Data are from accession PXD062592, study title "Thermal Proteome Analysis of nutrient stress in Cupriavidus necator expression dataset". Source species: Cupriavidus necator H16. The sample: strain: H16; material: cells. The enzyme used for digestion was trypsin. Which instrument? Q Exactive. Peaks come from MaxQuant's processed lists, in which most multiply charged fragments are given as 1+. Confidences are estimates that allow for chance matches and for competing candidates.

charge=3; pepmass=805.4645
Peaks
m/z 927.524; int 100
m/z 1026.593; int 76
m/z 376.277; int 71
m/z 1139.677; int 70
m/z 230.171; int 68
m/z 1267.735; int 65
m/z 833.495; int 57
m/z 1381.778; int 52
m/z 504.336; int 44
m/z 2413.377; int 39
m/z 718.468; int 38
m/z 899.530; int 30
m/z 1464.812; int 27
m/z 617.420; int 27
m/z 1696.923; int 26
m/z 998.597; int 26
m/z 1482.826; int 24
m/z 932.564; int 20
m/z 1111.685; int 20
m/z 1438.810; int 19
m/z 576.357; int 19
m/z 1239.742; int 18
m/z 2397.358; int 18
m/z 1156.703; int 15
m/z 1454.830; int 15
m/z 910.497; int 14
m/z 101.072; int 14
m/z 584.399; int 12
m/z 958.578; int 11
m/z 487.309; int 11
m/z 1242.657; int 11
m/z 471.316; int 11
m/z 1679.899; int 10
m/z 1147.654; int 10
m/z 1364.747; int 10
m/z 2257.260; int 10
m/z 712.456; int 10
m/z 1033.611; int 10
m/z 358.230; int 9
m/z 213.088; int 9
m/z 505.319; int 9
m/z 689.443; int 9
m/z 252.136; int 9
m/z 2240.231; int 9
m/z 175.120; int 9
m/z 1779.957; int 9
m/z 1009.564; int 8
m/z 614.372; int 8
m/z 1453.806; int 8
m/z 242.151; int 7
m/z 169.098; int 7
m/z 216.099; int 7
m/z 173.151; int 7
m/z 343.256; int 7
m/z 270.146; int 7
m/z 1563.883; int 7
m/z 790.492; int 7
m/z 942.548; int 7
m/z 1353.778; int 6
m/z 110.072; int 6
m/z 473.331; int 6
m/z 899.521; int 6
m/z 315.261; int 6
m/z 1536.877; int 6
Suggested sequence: (+229.16)-LRGQNEVLQNTVDTLQK(+229.16) (near certain)
Formula: C98[13C]8H182N28[15N]2O33 | Mass error: +0.9 ppm | Share of listed intensity explained: 76% | Bond coverage: 12 of 16 | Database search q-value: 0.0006 | Species: Cupriavidus necator | Measured neutral mass: 2413.372 Da
Annotated peaks:
m/z 376.28: y1 +K(+229.16)
m/z 504.34: y2 +Q
m/z 617.42: y3 +L
m/z 718.47: y4 +T
m/z 833.50: y5 +D
m/z 932.56: y6 +V
m/z 1033.61: y7 +T
m/z 1147.65: y8 +N
m/z 343.26: b1 +(+229.16)-L
m/z 927.52: b6
m/z 1026.59: b7 +V
m/z 1139.68: b8 +L
m/z 1267.74: b9 +Q
m/z 1381.78: b10 +N
m/z 1482.83: b11 +T
m/z 1696.92: b13 +VD
m/z 487.31: y2-NH3
m/z 910.50: b6-NH3
m/z 1009.56: b7-NH3
m/z 1364.75: b10-NH3
m/z 1464.81: b11-H2O
m/z 1563.88: b12-H2O
m/z 1679.90: b13-NH3
m/z 1779.96: b14-H2O
m/z 315.26: a1
m/z 899.53: a6
m/z 998.60: a7
m/z 1111.69: a8
m/z 1239.74: a9
m/z 1353.78: a10
m/z 1454.83: a11
m/z 216.10: internal-NT
m/z 242.15: internal-LQ
m/z 101.07: immonium Q
m/z 230.17: cleaved tag